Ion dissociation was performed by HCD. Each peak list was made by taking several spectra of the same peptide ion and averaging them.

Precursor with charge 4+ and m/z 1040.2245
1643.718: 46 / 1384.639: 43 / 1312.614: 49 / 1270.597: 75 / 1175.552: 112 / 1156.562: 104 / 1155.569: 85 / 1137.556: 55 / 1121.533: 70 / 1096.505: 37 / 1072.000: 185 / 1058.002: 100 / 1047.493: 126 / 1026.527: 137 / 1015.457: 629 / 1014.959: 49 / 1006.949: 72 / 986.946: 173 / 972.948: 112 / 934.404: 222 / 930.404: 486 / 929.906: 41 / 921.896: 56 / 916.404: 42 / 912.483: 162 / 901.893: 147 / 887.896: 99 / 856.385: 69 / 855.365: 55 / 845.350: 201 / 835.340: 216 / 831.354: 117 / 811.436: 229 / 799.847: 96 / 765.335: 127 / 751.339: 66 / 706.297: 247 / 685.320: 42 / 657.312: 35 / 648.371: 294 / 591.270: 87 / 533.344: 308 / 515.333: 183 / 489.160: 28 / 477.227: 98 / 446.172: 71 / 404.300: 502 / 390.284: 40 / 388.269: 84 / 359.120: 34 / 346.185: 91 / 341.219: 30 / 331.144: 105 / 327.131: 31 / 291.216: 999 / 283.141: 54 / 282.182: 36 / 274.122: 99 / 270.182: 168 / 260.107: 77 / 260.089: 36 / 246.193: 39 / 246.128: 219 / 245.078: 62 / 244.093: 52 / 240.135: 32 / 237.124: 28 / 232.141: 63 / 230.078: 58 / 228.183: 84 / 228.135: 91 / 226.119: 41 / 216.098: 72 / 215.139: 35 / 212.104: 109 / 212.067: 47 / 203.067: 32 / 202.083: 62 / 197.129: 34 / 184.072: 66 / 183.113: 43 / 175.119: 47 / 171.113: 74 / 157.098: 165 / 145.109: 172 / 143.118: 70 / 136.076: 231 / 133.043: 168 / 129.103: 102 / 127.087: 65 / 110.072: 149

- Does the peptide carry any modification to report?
  Yep: an iTRAQ 4-plex tag on the N-terminus, carbamidomethylation on C12, carbamidomethylation on C13, carbamidomethylation on C20 and an iTRAQ 4-plex tag on K34.

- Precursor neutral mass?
  Subtract 1.00728 from the m/z and multiply the result by 4: 4156.869 Da.

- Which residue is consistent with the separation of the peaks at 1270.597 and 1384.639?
  Here the gap is 114.042, a match for asparagine (N) with its residue mass of 114.043.

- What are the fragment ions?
  y1 = 291.216, y2 = 404.300, y3 = 533.344, y4 = 648.371, y5 = 811.436, y6 = 912.483, y7 = 1026.527, y8 = 1155.569, y9 = 1270.597, y10 = 1384.639, y13 = 1643.718, b1 = 232.141, b2 = 346.185, b3 = 477.227, b4 = 591.270, b5 = 706.297, b6 = 835.340, b7 = 934.404, b8 = 1047.493, b9 = 1175.552, b10 = 1312.614, b11^2 = 685.320, b12^2 = 765.335, b13^2 = 845.350, b14^2 = 901.893, b15^2 = 930.404, b16^2 = 986.946, b17^2 = 1015.457, b18^2 = 1072.000, b19^2 = 1121.533, y3-H2O = 515.333, y8-H2O = 1137.556, b7-H2O = 916.404, b15-NH3^2 = 921.896, b17-NH3^2 = 1006.949, int LG-CO = 143.118, int LG = 171.113, int SN-H2O = 184.072, int SN = 202.083, int DS = 203.067, int NT = 216.098, int GLG = 228.135, int ND = 230.078, int EN = 244.093, int DE = 245.078, int C[Carbamidomethyl]L-CO = 246.128, int GDS = 260.089, int VC[Carbamidomethyl] = 260.107, int GLV = 270.182, int C[Carbamidomethyl]L = 274.122, int C[Carbamidomethyl]LG = 331.144, int VLQ = 341.219, int NDE = 359.120, int C[Carbamidomethyl]LGD = 446.172, H immonium = 110.072, C(cam) immonium = 133.043, Y immonium = 136.076, intact tag = 145.109, y8+i = 1156.562

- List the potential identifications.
  [iTRAQ4plex]-SNMNDEVLQHGC[Carbamidomethyl]C[Carbamidomethyl]LGLGLVC[Carbamidomethyl]LGDSNDENTYDELK[iTRAQ4plex]
ID confidence: almost certain, 99%

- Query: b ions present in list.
  b1, b2, b3, b4, b5, b6, b7, b8, b9, b10, b11, b12, b13, b14, b15, b16, b17, b18 and b19.